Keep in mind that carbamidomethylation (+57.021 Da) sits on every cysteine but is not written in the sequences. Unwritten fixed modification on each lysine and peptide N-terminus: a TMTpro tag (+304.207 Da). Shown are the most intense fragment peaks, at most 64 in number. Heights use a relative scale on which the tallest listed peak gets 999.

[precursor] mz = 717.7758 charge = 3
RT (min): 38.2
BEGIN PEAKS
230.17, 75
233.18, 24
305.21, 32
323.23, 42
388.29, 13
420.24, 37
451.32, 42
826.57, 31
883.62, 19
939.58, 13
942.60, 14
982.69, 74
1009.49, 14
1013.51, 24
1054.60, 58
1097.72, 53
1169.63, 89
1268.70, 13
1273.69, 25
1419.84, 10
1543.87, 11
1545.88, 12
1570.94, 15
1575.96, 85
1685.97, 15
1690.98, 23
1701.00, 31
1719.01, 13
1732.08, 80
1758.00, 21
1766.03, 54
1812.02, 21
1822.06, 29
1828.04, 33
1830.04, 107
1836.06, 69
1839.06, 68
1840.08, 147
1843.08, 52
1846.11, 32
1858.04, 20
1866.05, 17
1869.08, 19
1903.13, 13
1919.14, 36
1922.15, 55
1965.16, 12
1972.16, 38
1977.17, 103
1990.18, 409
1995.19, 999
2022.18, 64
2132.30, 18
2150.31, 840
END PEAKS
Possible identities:
1. DSKDDVKK | 90%
Mods: only the fixed ones; Formula: C70[13C]28H167N15[15N]8O28; Intensity explained: 13%; Bonds covered: 6 of 7; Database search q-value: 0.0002; Precursor neutral mass: 2150.306 Da; Order taken from the database: S2-K3
Annotation:
ion	m/z
y(1)	451.32
y(2)	883.62
y(3)	982.69
y(4)	1097.72
y(7)	1732.08
b(1)	420.24
b(3)	939.58
b(4)	1054.60
b(5)	1169.63
b(6)	1268.70
b(7)	1701.00
intact tag	305.21

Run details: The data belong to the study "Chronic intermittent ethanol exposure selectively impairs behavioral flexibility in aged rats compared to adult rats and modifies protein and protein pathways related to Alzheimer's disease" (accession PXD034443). This one is from Rattus norvegicus. Enzyme: trypsin. Instrument = Q Exactive HF.